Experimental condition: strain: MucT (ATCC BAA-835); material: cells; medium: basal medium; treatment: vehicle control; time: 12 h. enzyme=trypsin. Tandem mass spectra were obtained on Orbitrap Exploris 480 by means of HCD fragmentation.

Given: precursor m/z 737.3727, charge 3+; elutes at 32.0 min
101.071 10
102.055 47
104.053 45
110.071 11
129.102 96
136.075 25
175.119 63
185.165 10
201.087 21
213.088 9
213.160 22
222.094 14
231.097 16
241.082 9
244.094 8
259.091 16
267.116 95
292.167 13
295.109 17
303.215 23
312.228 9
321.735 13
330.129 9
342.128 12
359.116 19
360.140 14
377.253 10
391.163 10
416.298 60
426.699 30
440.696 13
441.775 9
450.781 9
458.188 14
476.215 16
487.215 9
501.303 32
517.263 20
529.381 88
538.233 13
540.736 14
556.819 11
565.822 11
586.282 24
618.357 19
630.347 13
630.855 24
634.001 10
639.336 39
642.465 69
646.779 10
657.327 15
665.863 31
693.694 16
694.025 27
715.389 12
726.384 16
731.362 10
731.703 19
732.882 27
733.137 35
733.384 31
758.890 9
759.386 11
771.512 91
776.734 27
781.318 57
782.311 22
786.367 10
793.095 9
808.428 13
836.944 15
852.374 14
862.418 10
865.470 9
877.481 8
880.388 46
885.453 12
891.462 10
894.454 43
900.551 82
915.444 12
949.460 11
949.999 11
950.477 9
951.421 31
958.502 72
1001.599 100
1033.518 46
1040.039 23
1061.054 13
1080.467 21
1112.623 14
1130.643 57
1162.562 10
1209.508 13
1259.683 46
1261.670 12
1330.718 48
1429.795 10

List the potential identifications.
MYKDDQVAEETEEIILKR [0.99]

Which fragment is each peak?
1001.60 -> y8; 267.12 -> a2; 771.51 -> y6; 529.38 -> y4; 900.55 -> y7; 958.50 -> y16^2; 642.47 -> y5; 175.12 -> y1; 416.30 -> y3; 781.32 -> b6; 1130.64 -> y9; 1330.72 -> y11; 102.06 -> E immonium; 880.39 -> b7; 1259.68 -> y10; 104.05 -> M immonium; 894.45 -> y15^2; 639.34 -> y16^3; 501.30 -> y8^2; 665.86 -> y11^2; 951.42 -> b8; 694.03 -> y17^3 isotope; 136.08 -> Y immonium; 1040.04 -> y17^2; 303.22 -> y2; 1080.47 -> b9; 201.09 -> int AE; 731.70 -> precursor-NH3^3; 295.11 -> b2; 476.22 -> b8^2; 231.10 -> int ET; 693.69 -> y17^3; 259.09 -> int EE; 836.94 -> y14^2; 540.74 -> b9^2; 458.19 -> int DDQV; 1112.62 -> y9-H2O; 360.14 -> int EET; 292.17 -> int YK; 1209.51 -> b10; 321.74 -> y5^2; 440.70 -> b7^2; 538.23 -> b4; 630.35 -> y10^2; 342.13 -> int EET-H2O; 885.45 -> y15-H2O^2; 565.82 -> y9^2; 556.82 -> y9-H2O^2; 1429.80 -> y12; 391.16 -> b6^2; 101.07 -> Q immonium; 646.78 -> b11-H2O^2; 731.36 -> precursor-H2O^3; 377.25 -> y6-H2O^2; 213.09 -> int ET-H2O; 487.22 -> int KDDQ; 241.08 -> int EE-H2O; 450.78 -> y7^2; 330.13 -> int AEE; 441.78 -> y7-H2O^2; 244.09 -> int DQ